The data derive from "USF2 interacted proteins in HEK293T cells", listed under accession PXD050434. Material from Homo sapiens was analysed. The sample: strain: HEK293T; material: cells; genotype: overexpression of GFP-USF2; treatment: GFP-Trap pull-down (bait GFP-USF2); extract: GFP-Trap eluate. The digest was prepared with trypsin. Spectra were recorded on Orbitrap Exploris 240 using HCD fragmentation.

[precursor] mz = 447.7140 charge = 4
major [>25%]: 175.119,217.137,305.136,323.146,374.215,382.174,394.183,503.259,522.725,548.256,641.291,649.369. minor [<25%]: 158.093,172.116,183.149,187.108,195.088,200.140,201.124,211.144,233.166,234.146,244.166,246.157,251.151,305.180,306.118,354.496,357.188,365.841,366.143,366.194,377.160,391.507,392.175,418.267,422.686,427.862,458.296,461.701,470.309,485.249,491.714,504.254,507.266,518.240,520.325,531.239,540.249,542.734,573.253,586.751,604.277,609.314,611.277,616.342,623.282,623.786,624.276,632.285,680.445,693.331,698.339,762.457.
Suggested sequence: HGQALGELAEQLEQAR + a calcium ion in place of two protons (+37.947 Da) (site open) (strong, 90%)
Source protein: Myosin-14 (MYH14, Q7Z406); Protein positions: 1218-1233; Precursor neutral mass: 1786.827 Da
Annotated peaks: y1-NH3 = 158.093, y1 = 175.119, b2 = 195.088, y2 = 246.157, b3-H2O = 305.136, b3-NH3 = 306.118, b3 = 323.146, y3-NH3 = 357.188, y3 = 374.215, b4-NH3 = 377.160, b4 = 394.183, y4-H2O = 485.249, y8²⁺ = 491.714, y4 = 503.259, b5 = 507.266, b10²⁺ = 522.725, y9²⁺ = 548.256, b11²⁺ = 586.751, y5 = 616.342, y11-H2O²⁺ = 632.285, y11²⁺ = 641.291, b7 = 693.331